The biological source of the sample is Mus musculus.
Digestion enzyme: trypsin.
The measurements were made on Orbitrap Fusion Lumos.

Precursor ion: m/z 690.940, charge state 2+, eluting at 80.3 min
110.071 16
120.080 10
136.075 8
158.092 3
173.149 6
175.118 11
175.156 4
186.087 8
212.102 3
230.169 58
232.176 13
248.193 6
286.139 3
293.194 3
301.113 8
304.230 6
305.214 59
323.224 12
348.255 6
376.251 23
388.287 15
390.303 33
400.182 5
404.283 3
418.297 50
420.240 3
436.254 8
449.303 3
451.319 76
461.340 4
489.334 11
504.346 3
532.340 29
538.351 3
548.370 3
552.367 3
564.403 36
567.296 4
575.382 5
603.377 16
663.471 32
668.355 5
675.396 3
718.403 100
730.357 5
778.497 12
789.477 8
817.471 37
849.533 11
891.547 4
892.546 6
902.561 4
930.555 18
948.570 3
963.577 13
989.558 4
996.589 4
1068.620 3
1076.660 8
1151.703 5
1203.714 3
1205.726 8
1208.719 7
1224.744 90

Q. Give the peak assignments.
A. 158.09 internal NA-CO | 186.09 internal NA | 286.14 internal ADV | 301.11 internal NAD | 305.21 cleaved tag | 390.30 a1+ | 400.18 internal NADV | 418.30 b1+ | 451.32 y1+ | 504.35 a2+ | 532.34 b2+ | 564.40 y2+ | 575.38 a3+ | 603.38 b3+ | 663.47 y3+ | 718.40 b4+ | 778.50 y4+ | 789.48 a5+ | 817.47 b5+ | 849.53 y5+ | 902.56 a6+ | 930.56 b6+ | 963.58 y6+

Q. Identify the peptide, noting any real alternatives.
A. (tmtpro)-LNADVLK(tmtpro) (confidence 99%)

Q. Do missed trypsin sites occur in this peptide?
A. There are none.

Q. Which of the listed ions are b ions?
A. b1, b2, b3, b4, b5 and b6.

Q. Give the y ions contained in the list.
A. y1, y2, y3, y4, y5 and y6.

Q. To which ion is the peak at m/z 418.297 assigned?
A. The ion observed at m/z 418.297 is b1+. It represents the first residue (L), charge 1+.